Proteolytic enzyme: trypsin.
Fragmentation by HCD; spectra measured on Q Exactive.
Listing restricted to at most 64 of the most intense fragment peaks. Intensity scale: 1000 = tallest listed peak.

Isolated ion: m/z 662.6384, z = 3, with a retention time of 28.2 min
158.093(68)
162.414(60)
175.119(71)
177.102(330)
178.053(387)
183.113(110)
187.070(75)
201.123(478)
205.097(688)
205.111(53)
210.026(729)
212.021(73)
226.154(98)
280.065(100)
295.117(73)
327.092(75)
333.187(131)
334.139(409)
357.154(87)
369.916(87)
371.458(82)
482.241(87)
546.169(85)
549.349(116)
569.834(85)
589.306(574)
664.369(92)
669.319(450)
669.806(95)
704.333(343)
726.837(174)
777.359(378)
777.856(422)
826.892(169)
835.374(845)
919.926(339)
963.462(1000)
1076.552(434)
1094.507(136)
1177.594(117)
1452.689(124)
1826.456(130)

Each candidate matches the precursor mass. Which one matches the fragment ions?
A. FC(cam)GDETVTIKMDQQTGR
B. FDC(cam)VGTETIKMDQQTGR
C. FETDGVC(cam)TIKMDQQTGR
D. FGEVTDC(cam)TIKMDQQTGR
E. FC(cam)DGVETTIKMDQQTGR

D fits best.

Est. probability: 99%
Labelled peaks:
* 175.119 = y1
* 333.187 = y3
* 589.306 = y5
* 704.333 = y6
* 835.374 = y7
* 963.462 = y8
* 482.241 = y8²⁺
* 1076.552 = y9
* 1177.594 = y10
* 669.319 = y11²⁺
* 726.837 = y12²⁺
* 777.359 = y13²⁺
* 826.892 = y14²⁺
* 919.926 = y16²⁺
* 205.097 = b2
* 334.139 = b3
* 158.093 = y1-NH3
* 177.102 = a2
* 183.113 = int VT-H2O
* 187.070 = int GE
* 201.123 = int VT
* 777.856 = y13²⁺ iso1